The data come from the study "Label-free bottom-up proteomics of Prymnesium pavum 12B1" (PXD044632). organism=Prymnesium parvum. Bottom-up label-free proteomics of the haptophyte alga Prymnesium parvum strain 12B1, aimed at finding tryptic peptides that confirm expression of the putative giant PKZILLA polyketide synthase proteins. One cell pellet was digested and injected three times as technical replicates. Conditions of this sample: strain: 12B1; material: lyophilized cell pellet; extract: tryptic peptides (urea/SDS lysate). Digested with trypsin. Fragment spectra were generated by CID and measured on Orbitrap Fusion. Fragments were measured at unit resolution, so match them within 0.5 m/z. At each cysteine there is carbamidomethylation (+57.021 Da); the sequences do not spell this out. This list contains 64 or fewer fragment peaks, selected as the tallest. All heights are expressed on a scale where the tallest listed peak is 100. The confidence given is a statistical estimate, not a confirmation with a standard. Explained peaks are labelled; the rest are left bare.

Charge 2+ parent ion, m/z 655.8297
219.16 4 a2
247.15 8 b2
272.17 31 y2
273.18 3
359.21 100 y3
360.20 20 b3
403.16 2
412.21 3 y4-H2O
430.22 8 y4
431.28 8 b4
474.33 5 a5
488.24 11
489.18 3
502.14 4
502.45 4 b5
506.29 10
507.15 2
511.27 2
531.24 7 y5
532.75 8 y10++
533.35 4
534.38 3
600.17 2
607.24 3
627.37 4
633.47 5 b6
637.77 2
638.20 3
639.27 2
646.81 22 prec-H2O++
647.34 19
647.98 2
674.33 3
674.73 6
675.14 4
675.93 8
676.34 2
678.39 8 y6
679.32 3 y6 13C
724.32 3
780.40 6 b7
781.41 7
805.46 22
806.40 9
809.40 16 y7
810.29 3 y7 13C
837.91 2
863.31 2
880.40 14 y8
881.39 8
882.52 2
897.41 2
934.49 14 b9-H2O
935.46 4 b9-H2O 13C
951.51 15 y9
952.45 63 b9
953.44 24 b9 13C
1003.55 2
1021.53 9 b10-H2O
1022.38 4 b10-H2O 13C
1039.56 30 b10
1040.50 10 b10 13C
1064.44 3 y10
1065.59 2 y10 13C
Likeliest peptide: VFLAAMM(ox)TASPR
P(correct): 0.95
Mods: oxidation on M7
Formula: C57H95N15O16S2
Mass error: -5.7 ppm
Intensity explained: 74%
Backbone bonds with an ion: 9 of 11
Species: Prymnesium parvum
Precursor neutral mass: 1309.645 Da